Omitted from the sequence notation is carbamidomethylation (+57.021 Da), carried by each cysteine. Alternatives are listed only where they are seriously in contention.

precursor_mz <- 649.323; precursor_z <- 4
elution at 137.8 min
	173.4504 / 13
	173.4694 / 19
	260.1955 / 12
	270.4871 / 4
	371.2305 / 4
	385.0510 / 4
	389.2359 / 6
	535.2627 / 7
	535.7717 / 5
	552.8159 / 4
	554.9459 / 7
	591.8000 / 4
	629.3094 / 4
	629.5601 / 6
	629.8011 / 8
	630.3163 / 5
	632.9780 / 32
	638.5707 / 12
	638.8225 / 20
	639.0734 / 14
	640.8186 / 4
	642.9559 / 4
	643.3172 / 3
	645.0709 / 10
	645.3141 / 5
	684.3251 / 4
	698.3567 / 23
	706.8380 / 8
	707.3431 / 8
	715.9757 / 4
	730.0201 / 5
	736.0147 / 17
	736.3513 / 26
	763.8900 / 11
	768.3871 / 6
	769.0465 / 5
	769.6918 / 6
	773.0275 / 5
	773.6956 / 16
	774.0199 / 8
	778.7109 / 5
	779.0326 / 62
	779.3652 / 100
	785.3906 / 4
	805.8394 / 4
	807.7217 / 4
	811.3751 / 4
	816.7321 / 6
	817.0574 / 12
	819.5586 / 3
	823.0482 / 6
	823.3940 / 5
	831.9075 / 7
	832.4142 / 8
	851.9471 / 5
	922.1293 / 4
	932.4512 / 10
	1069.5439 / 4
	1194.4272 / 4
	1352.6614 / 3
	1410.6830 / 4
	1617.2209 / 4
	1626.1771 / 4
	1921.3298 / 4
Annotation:
y2: 260.1955
y3: 389.2359
y11++: 706.8380
y13++: 831.9075
y13+++: 554.9459
y15+++: 632.9780
b6: 698.3567
b7: 785.3906
b8: 932.4512
b9++: 535.2627
b10++: 591.8000
b15+++: 630.3163
b18+++: 736.0147
b19+++: 779.0326
b20+++: 816.7321
y3-H2O: 371.2305
y13-NH3++: 823.3940
precursor-NH3++++: 645.0709
y11++ isotope: 707.3431
b18+++ isotope: 736.3513
b19+++ isotope: 779.3652
y13++ isotope: 832.4142
Suggested sequence: [Carbamyl]-RAQLADSFHLQQFFRDSDELK [0.30]
Measured neutral mass: 2593.263 Da

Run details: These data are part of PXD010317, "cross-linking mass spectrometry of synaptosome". The biological material was derived from Mus musculus. The sample: run type: fraction series; strain: C57BL/6; material: hippocampus; extract: synaptosome fraction; treatment: DSSO cross-linking; fraction: SCX fraction 19. Enzyme used for proteolysis: trypsin. These are CID spectra acquired on LTQ Orbitrap Elite.